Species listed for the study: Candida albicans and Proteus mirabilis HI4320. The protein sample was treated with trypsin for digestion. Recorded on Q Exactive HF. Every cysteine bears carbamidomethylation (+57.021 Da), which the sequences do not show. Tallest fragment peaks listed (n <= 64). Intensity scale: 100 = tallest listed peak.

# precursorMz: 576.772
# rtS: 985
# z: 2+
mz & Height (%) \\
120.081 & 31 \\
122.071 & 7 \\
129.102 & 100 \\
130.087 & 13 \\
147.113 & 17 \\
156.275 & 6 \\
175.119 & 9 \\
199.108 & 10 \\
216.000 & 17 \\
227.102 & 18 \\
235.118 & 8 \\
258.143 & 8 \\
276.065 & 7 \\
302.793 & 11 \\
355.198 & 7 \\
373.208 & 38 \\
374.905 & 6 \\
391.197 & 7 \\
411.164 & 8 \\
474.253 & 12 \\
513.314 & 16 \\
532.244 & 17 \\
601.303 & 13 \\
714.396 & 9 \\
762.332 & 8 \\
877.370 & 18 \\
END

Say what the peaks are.
y_1-H2O at 129.10, y_3 at 373.21, F immonium at 120.08, b_7 at 877.37, y_1 at 147.11, y_1-NH3 at 130.09, y_4 at 474.25, y_6 at 762.33, y_2-H2O at 258.14, b_3 at 391.20, y_3-H2O at 355.20

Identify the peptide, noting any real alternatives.
FKDCQTPEK
Reliability: near certain
Runners-up: none in contention

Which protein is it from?
Guanosine-inosine kinase (gsk, B4F1P9, Proteus mirabilis), residues 329 to 337.

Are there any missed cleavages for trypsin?
1 skipped, after K2.